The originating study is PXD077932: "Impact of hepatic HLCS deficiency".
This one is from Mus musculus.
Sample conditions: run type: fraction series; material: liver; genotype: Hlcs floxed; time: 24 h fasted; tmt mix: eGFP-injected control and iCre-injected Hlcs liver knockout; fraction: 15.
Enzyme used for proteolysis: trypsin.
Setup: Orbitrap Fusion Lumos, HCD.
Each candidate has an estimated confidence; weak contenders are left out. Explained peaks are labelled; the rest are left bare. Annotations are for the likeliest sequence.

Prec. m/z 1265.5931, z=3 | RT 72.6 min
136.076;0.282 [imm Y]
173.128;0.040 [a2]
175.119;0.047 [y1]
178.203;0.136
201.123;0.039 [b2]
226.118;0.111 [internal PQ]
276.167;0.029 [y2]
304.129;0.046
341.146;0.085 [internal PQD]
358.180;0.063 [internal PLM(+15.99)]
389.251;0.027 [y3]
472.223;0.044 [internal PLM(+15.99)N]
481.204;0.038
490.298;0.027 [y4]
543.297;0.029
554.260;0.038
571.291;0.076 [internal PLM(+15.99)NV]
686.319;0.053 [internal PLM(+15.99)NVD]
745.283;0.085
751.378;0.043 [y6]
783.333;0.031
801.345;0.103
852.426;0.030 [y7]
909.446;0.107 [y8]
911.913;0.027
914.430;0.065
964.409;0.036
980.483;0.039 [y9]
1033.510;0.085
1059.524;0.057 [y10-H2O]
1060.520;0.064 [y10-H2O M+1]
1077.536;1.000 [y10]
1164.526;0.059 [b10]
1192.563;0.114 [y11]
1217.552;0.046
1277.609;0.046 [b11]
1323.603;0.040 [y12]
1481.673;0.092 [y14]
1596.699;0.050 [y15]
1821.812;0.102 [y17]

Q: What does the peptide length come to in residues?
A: The peptide is 34 residues long.

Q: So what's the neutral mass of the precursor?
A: Result 3793.757 Da; calc: (m/z − 1.00728) × 3.

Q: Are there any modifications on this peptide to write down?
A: Reportable modification: yes; oxidation on M6 and carbamidomethylation on C29.

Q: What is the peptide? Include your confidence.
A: SLYPLM(+15.99)NVDDLYGTLYVPQDGTMDPAGTC(+57.02)TTLTR (0.95)

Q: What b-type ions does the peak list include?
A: b2, b10 and b11.

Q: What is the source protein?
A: Sarcosine dehydrogenase, mitochondrial (Sardh, Q99LB7), residues 190 to 223.

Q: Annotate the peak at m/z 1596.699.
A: mz=1596.699; ion=y15; description=the last 15 residues (DGTMDPAGTCTTLTR), charge 1+

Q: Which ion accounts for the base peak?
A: It is y10 at m/z 1077.536: the last 10 residues (PAGTCTTLTR), charge 1+.